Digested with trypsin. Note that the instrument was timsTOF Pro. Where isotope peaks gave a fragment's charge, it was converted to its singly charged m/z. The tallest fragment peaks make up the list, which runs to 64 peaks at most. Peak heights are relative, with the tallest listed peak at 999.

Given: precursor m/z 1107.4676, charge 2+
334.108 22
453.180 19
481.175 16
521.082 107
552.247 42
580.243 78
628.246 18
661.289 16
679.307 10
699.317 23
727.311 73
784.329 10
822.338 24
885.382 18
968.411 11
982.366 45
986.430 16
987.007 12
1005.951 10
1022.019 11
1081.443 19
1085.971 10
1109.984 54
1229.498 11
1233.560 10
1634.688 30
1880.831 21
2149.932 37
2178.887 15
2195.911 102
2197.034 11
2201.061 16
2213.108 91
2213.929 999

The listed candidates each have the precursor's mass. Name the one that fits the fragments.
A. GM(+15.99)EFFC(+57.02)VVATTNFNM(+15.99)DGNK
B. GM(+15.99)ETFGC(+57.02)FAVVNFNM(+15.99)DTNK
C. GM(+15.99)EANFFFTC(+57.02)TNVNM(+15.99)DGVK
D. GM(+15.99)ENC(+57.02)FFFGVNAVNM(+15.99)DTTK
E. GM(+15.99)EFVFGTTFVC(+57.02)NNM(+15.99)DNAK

Best fit: E

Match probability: 99%
Assigned peaks:
| m/z | ion |
|---|---|
| 822.338 | y7 |
| 982.366 | y8 |
| 1081.443 | y9 |
| 1634.688 | y14 |
| 1880.831 | y16 |
| 334.108 | b3 |
| 481.175 | b4 |
| 580.243 | b5 |
| 727.311 | b6 |
| 784.329 | b7 |
| 885.382 | b8 |
| 986.430 | b9 |
| 968.411 | b9-H2O |
| 453.180 | a4 |
| 552.247 | a5 |
| 699.317 | a6 |
| 2213.929 | precursor |